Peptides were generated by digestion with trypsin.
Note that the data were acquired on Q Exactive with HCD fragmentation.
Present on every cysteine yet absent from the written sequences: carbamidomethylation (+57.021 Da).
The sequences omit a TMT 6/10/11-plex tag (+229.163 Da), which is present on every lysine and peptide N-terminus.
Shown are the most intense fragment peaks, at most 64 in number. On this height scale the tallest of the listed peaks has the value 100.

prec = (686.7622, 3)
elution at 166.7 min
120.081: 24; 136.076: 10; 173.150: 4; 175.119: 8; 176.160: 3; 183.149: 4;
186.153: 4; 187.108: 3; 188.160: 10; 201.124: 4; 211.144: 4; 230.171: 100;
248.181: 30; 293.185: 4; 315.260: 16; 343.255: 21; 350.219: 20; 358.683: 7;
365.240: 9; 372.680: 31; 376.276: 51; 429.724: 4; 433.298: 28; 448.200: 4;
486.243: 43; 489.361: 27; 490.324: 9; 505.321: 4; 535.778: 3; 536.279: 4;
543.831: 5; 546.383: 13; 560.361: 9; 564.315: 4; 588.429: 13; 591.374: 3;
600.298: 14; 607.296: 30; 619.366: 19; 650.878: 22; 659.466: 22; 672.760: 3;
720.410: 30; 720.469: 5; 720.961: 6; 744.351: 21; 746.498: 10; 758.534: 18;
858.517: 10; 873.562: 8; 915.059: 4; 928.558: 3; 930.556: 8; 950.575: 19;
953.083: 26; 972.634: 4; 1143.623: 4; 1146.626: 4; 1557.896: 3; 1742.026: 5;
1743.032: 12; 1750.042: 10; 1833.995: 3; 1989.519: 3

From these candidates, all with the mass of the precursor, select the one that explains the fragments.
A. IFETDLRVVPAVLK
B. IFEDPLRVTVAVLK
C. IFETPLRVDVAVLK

C (IFETPLRVDVAVLK).

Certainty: 99%
Explained peaks: {"376.276": "y1", "489.361": "y2", "588.429": "y3", "659.466": "y4", "758.534": "y5", "873.562": "y6", "972.634": "y7", "720.469": "y11^2+", "858.517": "y13^2+", "343.255": "b1", "490.324": "b2", "619.366": "b3", "720.410": "b4", "930.556": "b6", "543.831": "b7^2+", "650.878": "b9^2+", "315.260": "a1", "591.374": "a3", "120.081": "imm. F", "230.171": "intact tag"}